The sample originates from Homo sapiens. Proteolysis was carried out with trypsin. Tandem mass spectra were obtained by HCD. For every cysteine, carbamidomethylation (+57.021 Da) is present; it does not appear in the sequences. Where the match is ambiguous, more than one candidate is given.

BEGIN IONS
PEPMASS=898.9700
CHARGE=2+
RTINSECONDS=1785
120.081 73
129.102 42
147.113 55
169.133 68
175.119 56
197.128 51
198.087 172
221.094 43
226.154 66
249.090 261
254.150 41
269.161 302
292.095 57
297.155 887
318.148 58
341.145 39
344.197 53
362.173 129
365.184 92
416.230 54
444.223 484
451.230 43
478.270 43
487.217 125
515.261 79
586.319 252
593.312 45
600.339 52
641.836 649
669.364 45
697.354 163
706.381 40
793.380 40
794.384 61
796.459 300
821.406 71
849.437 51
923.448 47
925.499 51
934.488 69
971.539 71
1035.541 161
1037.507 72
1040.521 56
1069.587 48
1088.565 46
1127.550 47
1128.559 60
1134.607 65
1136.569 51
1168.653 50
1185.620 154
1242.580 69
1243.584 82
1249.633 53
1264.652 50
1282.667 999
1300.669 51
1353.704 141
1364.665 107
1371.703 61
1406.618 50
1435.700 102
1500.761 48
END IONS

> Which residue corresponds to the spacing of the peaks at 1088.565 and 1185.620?
Spacing 97.055 -> proline (P), residue mass 97.053.

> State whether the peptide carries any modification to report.
Yes, it is modified: carbamylation on the N-terminus.

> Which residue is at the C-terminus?
Residue: lysine (K).

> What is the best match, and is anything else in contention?
(carb)-GPVFAPPYEPLPENVK, 99%

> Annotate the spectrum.
- immonium F, 120.081
- y1-18, 129.102
- y1, 147.113
- int. PV-28, 169.133
- int. PV, 197.128
- b2, 198.087
- a3, 269.161
- b3, 297.155
- int. PEN, 341.145
- int. PVF, 344.197
- a4, 416.230
- b4, 444.223
- int. PPYE, 487.217
- b5, 515.261
- y5, 586.319
- y10^2+, 593.312
- y11^2+, 641.836
- int. PPYEPL, 697.354
- y7, 796.459
- y8, 925.499
- y9, 1088.565
- y10, 1185.620
- y11-18, 1264.652
- y11, 1282.667
- y12, 1353.704
- y13, 1500.761

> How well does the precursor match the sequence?
Referenced to the computed m/z of 898.9645, the error is +6.1 ppm.

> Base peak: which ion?
For m/z 1282.667, the assignment is y11: the last 11 residues (PPYEPLPENVK), charge 1+.

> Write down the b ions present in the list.
b2, b3, b4 and b5.

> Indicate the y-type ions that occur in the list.
y1, y5, y7, y8, y9, y10, y11, y12 and y13.